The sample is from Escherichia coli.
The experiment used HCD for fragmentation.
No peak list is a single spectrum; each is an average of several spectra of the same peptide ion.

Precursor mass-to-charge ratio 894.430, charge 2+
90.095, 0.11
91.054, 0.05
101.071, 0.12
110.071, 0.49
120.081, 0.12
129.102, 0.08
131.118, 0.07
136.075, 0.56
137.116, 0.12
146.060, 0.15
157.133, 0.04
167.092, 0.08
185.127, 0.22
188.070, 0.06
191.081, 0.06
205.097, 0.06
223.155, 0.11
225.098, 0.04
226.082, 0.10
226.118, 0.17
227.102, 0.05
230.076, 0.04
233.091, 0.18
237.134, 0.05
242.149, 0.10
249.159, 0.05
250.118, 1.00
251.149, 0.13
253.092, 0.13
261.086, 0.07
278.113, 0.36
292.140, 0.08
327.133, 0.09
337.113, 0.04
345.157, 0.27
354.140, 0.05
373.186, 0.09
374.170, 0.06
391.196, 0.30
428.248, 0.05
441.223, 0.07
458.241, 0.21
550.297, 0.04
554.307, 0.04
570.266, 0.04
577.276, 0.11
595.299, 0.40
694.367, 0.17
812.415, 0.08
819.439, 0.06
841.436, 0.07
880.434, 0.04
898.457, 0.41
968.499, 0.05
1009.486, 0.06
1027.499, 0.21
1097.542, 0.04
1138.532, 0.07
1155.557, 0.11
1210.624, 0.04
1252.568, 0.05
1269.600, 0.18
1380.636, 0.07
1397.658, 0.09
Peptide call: NYLQNQEGFVHIC(cam)R(+10)
Confidence: near certain, 99%
Could also be: n/a
Calculated monoisotopic mass: 1786.8449 Da; Protein match: Homoserine kinase (thrB, P00547); Residues: 286-299
Fragment ions: 250.118 a2+ | 136.075 immonium Y | 110.071 immonium H | 898.457 y7+ | 595.299 y4+ | 278.113 b2+ | 391.196 b3+ | 345.157 y2+ | 185.127 y1+ | 1027.499 y8+ | 458.241 y3+ | 1269.600 y10+ | 694.367 y5+ | 251.149 int(HI) | 120.081 immonium F | 101.071 immonium Q | 223.155 int(HI-CO) | 1155.557 y9+ | 242.149 int(LQ) | 373.186 b3-H2O+ | 1397.658 y11+ | 1380.636 y11-NH3+ | 261.086 b2-NH3+ | 841.436 y6+ | 441.223 int(GFVH) | 1138.532 y9-NH3+ | 1009.486 y8-H2O+ | 374.170 b3-NH3+ | 205.097 int(GF) | 1252.568 y10-NH3+ | 237.134 int(VH)